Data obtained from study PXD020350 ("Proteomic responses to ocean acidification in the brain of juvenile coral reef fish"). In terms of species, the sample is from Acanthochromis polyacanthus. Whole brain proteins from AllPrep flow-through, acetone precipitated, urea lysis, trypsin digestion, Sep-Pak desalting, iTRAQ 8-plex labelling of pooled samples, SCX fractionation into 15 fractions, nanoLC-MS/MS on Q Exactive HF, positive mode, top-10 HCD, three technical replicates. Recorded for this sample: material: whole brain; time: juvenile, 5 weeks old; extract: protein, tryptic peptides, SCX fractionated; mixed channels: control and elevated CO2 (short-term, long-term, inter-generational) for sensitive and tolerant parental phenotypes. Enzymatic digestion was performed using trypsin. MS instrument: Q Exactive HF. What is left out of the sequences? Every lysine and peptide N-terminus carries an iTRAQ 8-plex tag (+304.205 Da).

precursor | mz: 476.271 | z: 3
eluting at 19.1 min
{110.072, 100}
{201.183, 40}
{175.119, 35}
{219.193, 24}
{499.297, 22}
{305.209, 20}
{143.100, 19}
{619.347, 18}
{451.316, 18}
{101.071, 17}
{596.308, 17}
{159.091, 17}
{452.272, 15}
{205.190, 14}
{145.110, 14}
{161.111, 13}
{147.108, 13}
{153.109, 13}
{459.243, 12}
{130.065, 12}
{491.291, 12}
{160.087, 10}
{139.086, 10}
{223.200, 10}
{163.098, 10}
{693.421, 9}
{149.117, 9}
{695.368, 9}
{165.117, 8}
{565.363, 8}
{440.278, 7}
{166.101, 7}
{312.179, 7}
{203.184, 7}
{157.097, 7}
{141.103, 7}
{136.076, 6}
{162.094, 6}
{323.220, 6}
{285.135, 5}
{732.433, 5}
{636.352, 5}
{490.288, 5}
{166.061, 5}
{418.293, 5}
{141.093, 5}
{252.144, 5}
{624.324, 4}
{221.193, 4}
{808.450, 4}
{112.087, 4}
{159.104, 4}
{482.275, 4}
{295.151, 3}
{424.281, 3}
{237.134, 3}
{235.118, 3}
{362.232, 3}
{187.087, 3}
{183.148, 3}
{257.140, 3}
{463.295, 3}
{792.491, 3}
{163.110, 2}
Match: WQIVHFHR, near certain
Molecular formula: C61[13C]7H99N20[15N]O13 | Explained intensity: 40% | Cleavages seen: 7 of 7 | Observed mass: 1425.791 Da
What each peak is: [(101.071, "imm. Q"), (110.072, "imm. H"), (112.087, "imm. R-NH3"), (159.091, "imm. W"), (175.119, "y(1)"), (295.151, "y(2)-NH3"), (305.209, "whole tag"), (312.179, "y(2)"), (459.243, "y(3)"), (463.295, "a(1)"), (491.291, "b(1)"), (596.308, "y(4)"), (619.347, "b(2)"), (695.368, "y(5)"), (732.433, "b(3)"), (808.450, "y(6)")]